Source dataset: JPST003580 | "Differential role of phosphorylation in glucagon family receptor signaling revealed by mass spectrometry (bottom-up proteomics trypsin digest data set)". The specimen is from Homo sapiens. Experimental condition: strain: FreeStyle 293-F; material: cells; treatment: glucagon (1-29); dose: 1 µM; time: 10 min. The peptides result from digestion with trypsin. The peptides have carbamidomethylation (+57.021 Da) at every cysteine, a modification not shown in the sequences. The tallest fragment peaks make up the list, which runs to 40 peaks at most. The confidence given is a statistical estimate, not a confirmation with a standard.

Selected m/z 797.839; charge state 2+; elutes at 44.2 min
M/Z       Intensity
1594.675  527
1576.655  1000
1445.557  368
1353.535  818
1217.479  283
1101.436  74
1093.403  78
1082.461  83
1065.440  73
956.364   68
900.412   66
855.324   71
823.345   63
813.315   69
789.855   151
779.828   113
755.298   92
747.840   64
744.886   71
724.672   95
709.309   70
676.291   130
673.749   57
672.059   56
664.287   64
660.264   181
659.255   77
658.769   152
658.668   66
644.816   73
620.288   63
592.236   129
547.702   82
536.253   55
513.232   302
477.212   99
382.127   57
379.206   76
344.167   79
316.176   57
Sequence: QLHDDYFYHDEL [90%]
Modifications: none
Chemical formula: C73H95N17O24
Backbone bonds with an ion: 5 of 11
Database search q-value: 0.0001
From protein: Reticulocalbin-2 (RCN2, Q14257)
Measured neutral mass: 1593.663 Da
Residues the ladder does not order: Q1-L2, D5-F7, H9-L12
Ions assigned: 379.206 -> b3, 477.212 -> b4-NH3, 513.232 -> y4, 592.236 -> b5-NH3, 658.769 -> b10-H2O++, 659.255 -> b10-NH3++, 676.291 -> y5, 755.298 -> b6-NH3, 1065.440 -> b8-NH3, 1082.461 -> b8, 1101.436 -> y8, 1353.535 -> y10, 1445.557 -> b11-H2O, 1594.675 -> prec